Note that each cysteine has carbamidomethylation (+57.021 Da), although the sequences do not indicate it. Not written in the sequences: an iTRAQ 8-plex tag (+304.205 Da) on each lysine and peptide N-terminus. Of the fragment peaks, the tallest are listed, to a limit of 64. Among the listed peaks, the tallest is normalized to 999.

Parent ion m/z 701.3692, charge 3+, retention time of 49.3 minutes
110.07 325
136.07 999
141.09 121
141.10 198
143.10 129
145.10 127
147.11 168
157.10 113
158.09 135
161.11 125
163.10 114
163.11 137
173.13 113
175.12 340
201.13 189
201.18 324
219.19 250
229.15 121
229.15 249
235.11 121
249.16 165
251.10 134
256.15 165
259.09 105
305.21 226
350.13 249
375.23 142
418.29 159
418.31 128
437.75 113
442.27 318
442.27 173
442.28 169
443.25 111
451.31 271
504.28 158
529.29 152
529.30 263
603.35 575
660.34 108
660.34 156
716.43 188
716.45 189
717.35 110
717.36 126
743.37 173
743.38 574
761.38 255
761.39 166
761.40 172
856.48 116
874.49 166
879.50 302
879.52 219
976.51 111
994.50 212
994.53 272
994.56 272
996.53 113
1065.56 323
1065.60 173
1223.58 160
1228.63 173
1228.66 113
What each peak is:
  175.12 y_1 +R
  375.23 y_3 +SL
  504.28 y_4 +E
  603.35 y_5 +V
  716.43 y_6 +I
  879.50 y_7 +Y
  994.53 y_8 +D
  1065.56 y_9 +A
  1228.63 y_10 +Y
  442.27 b_1 +H
  529.30 b_2 +S
  660.34 b_3 +M
  761.39 b_4 +T
  874.49 b_5 +L
  437.75 b_5^2
  158.09 y_1-NH3
  976.51 y_8-H2O
  256.15 b_2-H2O^2
  743.38 b_4-H2O
  856.48 b_5-H2O
  235.11 int YA
  350.13 int YAD
  136.07 imm(Y)
Interpretation: HSMTLYADYIVESLR
Certainty: 0.99
Modifications: only the fixed ones; Molecular formula: C87[13C]7H148N23[15N]O28S; Monoisotopic mass: 2101.0821 Da; Precursor mass error: +1.8 ppm; Observed mass: 2101.086 Da; Residues whose order the peaks leave open: S13-L14

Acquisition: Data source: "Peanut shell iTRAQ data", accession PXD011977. The biological material was derived from Arachis hypogaea. Sample details: run type: fraction series; material: shell; extract: high-pH reversed-phase peptide fraction; itraq channels: mixed treatment conditions. The digest was prepared with trypsin. Acquisition was done on TripleTOF 5600.